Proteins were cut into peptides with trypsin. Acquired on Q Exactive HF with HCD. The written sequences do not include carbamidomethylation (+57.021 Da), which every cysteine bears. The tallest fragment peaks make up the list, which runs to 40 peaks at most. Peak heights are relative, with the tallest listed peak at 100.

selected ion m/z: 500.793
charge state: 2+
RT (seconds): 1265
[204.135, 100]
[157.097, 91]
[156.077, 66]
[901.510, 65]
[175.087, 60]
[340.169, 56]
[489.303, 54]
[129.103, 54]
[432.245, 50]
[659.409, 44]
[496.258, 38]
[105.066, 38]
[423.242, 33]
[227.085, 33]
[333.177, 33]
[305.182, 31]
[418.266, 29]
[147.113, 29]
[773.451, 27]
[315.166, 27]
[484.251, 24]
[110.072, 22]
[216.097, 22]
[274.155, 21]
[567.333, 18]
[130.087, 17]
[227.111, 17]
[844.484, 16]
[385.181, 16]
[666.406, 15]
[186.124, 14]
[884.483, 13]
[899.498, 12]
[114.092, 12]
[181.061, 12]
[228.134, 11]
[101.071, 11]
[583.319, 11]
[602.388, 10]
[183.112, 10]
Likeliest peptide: VGANGIALGTK
Confidence: near certain, 98%
PTMs: none; Molecular formula: C43H77N13O14; Explained intensity: 40%; Bond coverage: 9 of 10; Precursor neutral mass: 999.571 Da; Stretches of unproven order: G9-T10
Ion assignments: 129.10 [a2] | 130.09 [y1-NH3] | 147.11 [y1] | 157.10 [b2] | 228.13 [b3] | 305.18 [y3] | 418.27 [y4] | 489.30 [y5] | 583.32 [b7] | 602.39 [y6] | 659.41 [y7] | 773.45 [y8] | 844.48 [y9] | 884.48 [y10-NH3] | 901.51 [y10]